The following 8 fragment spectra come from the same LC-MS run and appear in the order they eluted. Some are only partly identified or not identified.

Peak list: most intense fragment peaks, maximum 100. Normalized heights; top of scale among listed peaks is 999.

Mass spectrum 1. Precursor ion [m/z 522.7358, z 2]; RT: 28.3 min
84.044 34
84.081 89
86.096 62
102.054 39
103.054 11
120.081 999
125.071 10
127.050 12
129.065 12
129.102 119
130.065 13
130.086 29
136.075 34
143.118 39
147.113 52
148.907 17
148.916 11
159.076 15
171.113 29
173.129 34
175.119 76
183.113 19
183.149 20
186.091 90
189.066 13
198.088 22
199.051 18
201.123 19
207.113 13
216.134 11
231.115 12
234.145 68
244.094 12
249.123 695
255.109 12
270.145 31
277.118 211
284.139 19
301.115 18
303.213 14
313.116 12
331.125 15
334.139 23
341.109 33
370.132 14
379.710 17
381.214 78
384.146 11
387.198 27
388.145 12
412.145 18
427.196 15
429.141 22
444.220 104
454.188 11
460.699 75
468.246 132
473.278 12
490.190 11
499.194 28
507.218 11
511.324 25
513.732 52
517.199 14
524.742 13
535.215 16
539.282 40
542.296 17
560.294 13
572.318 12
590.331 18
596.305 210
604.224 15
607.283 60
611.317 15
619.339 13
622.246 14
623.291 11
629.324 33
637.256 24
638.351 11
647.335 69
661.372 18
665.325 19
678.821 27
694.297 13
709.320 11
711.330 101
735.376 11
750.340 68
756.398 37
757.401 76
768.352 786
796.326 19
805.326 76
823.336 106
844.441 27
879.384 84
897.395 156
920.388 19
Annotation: 147.113 is y1; 468.246 is y4; 768.352 is y7; 897.395 is y8; 277.118 is b2; 129.102 is y1-H2O; 130.086 is y1-NH3; 201.123 is y2-NH3; 750.340 is y7-H2O; 879.384 is y8-H2O; 249.123 is a2; 513.732 is p-H2O²⁺; 159.076 is internal SA; 301.115 is internal AND; 84.044 is E-H2O immonium; 84.081 is K-NH3 immonium; 102.054 is E immonium; 120.081 is F immonium; 136.075 is Y immonium
Proposed peptide: FEANDYSAK - about even

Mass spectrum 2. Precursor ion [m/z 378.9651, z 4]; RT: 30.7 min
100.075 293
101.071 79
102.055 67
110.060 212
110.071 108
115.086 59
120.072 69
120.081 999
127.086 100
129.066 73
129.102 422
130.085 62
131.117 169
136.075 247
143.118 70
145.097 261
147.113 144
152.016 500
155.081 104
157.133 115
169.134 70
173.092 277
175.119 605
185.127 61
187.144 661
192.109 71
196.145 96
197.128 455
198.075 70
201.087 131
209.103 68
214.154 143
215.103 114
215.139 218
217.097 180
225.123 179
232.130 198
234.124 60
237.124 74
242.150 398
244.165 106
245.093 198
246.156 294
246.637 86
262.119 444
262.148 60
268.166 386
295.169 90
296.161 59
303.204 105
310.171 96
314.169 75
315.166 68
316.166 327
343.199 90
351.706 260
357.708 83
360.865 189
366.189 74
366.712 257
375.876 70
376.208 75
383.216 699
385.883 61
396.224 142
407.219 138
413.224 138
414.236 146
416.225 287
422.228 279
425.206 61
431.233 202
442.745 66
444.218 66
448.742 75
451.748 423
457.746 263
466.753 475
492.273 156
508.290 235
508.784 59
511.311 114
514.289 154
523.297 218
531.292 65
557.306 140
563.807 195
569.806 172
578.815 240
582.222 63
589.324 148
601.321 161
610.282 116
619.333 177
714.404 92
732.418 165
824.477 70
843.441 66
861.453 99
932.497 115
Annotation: no assignments
Proposed peptide: not identified

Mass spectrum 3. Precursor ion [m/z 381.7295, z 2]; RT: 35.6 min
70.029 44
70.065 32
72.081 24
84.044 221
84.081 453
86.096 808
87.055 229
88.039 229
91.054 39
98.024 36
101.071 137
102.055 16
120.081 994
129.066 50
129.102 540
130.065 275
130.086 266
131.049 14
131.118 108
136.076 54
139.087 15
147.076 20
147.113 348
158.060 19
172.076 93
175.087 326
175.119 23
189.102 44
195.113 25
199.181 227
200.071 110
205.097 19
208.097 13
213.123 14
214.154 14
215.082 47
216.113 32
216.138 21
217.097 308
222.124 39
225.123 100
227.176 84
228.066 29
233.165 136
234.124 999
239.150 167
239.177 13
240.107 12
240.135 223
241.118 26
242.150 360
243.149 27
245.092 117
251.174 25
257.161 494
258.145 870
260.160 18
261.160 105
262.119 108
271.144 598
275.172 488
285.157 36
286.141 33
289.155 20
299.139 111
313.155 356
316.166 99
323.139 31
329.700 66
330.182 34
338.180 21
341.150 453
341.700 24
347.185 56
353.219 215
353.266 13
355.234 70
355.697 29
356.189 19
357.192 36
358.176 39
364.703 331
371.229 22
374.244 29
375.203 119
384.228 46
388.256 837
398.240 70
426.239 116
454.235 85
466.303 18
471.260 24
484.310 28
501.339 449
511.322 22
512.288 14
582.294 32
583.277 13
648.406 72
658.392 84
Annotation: no assignments
Proposed peptide: none found

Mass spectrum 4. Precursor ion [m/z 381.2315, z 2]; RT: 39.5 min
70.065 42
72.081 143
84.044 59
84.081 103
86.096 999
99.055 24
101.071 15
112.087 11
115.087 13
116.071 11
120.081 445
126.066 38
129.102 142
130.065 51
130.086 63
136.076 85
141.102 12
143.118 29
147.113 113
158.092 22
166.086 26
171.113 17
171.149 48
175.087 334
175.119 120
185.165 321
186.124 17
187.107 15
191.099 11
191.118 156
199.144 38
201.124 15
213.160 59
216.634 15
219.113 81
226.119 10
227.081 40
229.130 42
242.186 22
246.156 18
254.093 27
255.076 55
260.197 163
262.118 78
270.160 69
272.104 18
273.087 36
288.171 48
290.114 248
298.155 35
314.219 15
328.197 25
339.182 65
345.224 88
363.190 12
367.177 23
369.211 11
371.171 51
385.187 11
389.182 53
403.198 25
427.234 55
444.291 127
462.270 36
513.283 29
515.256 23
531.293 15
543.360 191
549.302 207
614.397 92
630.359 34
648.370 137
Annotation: no assignments
Proposed peptide: no confident match

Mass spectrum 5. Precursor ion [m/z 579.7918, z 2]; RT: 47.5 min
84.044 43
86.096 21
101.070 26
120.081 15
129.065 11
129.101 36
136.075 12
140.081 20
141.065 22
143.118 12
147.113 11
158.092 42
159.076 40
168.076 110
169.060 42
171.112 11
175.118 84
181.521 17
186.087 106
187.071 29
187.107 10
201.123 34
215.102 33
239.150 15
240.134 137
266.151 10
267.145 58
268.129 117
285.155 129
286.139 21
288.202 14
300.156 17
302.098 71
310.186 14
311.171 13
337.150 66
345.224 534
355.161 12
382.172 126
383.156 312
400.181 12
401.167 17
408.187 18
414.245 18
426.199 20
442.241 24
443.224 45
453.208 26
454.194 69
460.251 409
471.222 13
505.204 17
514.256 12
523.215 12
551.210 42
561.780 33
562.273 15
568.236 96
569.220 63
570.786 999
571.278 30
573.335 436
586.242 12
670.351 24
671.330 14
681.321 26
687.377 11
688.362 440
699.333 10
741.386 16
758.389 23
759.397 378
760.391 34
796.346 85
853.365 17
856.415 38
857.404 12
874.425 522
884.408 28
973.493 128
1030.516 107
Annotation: no assignments
Proposed peptide: no reliable match

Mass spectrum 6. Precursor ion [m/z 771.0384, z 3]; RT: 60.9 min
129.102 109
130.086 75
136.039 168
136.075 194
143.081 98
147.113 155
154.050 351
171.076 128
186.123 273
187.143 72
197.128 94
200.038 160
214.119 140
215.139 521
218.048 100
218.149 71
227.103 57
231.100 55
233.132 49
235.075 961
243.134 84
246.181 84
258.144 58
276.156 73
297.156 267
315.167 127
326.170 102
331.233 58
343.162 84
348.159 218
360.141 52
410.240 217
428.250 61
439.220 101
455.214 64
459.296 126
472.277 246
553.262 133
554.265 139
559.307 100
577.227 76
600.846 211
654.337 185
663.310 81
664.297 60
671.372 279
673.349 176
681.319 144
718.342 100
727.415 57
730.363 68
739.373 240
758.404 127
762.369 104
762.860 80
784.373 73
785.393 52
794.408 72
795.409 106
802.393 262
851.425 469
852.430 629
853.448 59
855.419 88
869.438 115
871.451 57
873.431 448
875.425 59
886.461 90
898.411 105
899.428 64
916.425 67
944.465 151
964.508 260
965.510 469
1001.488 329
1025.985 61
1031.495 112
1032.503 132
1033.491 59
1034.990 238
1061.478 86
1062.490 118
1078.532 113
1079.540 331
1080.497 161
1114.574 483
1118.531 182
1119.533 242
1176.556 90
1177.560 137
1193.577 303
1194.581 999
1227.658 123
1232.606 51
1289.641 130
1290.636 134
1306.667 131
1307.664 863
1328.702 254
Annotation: no assignments
Proposed peptide: unassigned
Several fragments fit a peptide of similar m/z: EITEEGKEYLSSAAENSPEVK, 3+, precursor 770.70. Ions: 147.113 is y1; 243.134 is b2; 246.181 is y2; 472.277 is y4; 559.307 is y5; 673.349 is y6; 802.393 is y7; 873.431 is y8; 916.425 is b8; 944.465 is y9; 1031.495 is y10; 1118.531 is y11

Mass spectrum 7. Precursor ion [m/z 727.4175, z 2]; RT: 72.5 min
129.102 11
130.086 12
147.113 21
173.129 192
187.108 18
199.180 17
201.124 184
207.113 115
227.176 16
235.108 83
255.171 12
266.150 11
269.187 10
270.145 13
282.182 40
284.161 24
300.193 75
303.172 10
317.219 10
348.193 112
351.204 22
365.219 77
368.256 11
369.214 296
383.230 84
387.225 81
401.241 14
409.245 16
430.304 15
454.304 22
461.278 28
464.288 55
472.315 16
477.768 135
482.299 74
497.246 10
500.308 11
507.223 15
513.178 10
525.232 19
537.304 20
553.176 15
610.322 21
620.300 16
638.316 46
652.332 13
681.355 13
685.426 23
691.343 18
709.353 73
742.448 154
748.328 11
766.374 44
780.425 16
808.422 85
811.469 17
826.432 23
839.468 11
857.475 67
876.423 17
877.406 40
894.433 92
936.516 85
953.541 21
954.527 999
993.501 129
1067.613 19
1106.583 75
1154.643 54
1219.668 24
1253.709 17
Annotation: no assignments
Proposed peptide: no peptide assigned
Several fragments fit a peptide of similar m/z: TVVSIPNGPSALAVK, 2+, precursor 726.93. Ions: 147.113 is y1; 201.124 is b2; 300.193 is b3; 317.219 is y3; 387.225 is b4; 430.304 is y4; 500.308 is b5; 685.426 is y7; 742.448 is y8; 953.541 is y10

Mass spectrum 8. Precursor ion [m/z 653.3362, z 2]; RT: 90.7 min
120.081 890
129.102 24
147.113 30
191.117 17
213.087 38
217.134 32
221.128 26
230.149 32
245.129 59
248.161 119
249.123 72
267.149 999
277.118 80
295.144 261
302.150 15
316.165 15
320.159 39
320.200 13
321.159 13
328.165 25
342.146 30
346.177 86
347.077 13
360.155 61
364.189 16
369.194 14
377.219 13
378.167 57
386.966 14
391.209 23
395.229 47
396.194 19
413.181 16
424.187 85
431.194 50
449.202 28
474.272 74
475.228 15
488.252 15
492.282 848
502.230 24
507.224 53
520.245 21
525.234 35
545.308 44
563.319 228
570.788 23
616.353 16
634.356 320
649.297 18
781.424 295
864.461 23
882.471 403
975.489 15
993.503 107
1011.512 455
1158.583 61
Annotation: no assignments
Proposed peptide: none found
Several fragments fit a peptide of similar m/z: FFETFAAPFTK, 2+, precursor 653.33. Ions: 147.113 is y1; 248.161 is y2; 295.144 is b2; 395.229 is y3; 424.187 is b3; 492.282 is y4; 525.234 is b4; 563.319 is y5; 634.356 is y6; 781.424 is y7; 882.471 is y8; 1011.512 is y9; 1158.583 is y10

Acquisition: The sample under study is from Lathyrus oleraceus. The sample: material: chloroplast membrane fraction; extract: sucrose gradient membrane fraction, in-gel tryptic digest. Digestion enzyme: trypsin. Data were collected on Orbitrap Eclipse.